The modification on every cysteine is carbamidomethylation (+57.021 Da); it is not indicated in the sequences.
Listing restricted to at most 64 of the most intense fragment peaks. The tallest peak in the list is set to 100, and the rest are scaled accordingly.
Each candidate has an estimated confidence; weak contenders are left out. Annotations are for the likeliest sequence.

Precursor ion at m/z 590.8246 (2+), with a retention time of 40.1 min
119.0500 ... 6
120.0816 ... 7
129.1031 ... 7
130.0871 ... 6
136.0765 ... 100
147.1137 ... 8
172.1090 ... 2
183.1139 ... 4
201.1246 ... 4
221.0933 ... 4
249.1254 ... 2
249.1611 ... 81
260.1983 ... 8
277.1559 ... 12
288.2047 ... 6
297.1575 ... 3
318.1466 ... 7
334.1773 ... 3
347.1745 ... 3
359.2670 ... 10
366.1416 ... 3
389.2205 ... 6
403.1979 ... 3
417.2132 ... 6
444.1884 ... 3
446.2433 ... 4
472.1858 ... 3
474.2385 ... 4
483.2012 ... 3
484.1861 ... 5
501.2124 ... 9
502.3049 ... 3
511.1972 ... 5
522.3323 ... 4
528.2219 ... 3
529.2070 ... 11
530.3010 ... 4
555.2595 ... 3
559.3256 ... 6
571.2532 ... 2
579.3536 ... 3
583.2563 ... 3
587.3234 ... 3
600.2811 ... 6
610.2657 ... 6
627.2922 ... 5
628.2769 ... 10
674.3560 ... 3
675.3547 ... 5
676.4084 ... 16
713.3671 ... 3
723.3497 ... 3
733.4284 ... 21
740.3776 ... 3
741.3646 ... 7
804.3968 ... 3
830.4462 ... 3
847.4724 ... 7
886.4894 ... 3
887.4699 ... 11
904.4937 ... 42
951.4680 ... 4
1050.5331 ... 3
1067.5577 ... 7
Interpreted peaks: Imm-Y (136.0765) | a2 (249.1611) | y9 (904.4937) | y7 (733.4284) | y6 (676.4084) | b2 (277.1559) | y9-NH3 (887.4699) | y3 (359.2670) | y2 (260.1983) | y1 (147.1137) | y1-H2O (129.1031) | PGY internal (318.1466) | y8 (847.4724) | y10 (1067.5577) | PGYV internal (417.2132) | y1-NH3 (130.0871) | YG internal (221.0933) | PGYVL internal (530.3010) | y4 (522.3323) | y5 (579.3536) | y8-NH3 (830.4462) | b3 (334.1773) | y10-NH3 (1050.5331)
Best hit: LYGNGPGYVLK, probability 0.99
Molecular formula: C56H85N13O15
Monoisotopic mass: 1179.6288 Da
Intensity explained: 68%
Cleavages seen: 10 of 10
Observed mass: 1179.635 Da
Residues whose order the peaks leave open: none

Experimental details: The biological source of the sample is Homo sapiens. Fragmentation was done with HCD.